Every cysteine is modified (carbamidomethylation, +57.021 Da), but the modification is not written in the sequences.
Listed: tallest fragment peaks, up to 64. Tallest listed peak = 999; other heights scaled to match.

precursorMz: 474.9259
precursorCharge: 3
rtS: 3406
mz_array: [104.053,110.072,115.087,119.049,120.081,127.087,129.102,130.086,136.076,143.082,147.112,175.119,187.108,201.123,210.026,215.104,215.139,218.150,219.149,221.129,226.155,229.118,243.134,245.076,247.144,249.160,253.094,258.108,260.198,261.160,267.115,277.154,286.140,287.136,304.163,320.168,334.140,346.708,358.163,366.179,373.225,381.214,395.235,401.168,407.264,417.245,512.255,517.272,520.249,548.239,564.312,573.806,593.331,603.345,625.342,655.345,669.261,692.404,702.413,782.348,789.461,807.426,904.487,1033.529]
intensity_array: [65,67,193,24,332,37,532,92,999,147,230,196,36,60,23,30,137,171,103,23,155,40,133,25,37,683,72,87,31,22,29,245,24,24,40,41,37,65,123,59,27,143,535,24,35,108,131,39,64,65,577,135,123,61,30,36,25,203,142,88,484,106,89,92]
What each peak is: 175.12 [y1 +R]; 304.16 [y2 +E]; 417.25 [y3 +I]; 564.31 [y4 +F]; 692.40 [y5 +K]; 346.71 [y5++]; 789.46 [y6 +P]; 395.24 [y6++]; 904.49 [y7 +D]; 1033.53 [y8 +E]; 517.27 [y8++]; 573.81 [y9++ +L]; 655.35 [y10++ +Y]; 277.15 [b2 +LY]; 287.14 [y2-NH3]; 249.16 [a2]; 215.14 [internal LE-CO]; 226.16 [internal PK]; 243.13 [internal LE]; 245.08 [internal ED]; 261.16 [internal FI]; 358.16 [internal LED]; 373.23 [internal PKF]; 120.08 [Imm-F]; 136.08 [Imm-Y]
Proposed peptide: LYLEDPKFIER (confidence 0.99)
Theoretical neutral mass: 1421.7555 Da | Mass error: +0.3 ppm | Share of listed intensity explained: 62% | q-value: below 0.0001 | From protein: E1 ubiquitin-activating enzyme (DPMN_121144, A0A9D4JP70) | Precursor neutral mass: 1421.756 Da | Order not fixed by the main ion series: none

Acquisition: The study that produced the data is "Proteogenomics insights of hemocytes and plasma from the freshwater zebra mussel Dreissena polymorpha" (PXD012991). Species: Dreissena polymorpha. The protease here was trypsin. What were the spectra measured on? Q Exactive.